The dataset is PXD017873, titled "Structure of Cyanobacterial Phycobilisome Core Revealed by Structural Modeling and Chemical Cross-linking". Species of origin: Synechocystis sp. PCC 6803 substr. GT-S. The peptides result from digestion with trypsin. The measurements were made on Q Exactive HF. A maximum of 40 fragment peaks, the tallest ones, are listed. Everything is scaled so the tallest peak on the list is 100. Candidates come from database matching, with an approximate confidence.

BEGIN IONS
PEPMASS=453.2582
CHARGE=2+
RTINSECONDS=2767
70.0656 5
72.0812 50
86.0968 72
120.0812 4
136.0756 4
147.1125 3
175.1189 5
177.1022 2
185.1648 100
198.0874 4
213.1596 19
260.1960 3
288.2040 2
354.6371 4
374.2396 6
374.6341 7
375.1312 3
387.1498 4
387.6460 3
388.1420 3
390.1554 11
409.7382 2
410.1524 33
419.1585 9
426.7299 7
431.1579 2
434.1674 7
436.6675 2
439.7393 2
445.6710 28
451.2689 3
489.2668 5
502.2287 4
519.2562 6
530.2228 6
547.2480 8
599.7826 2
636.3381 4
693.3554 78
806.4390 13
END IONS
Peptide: VIGFDNIK (high)
Elemental formula: C42H68N10O12 | Monoisotopic mass: 904.5018 Da | Share of listed intensity explained: 68% | Organism: Synechocystis sp. | Observed mass: 904.502 Da | Order taken from the database: none
Fragment assignments: imm V at 72.0812 | imm L/I at 86.0968 | imm F at 120.0812 | y1 at 147.1125 | a2 at 185.1648 | b2 at 213.1596 | y2 at 260.1960 | y3 at 374.2396 | internal GFDN at 434.1674 | y4 at 489.2668 | y5 at 636.3381 | y6 at 693.3554 | y7 at 806.4390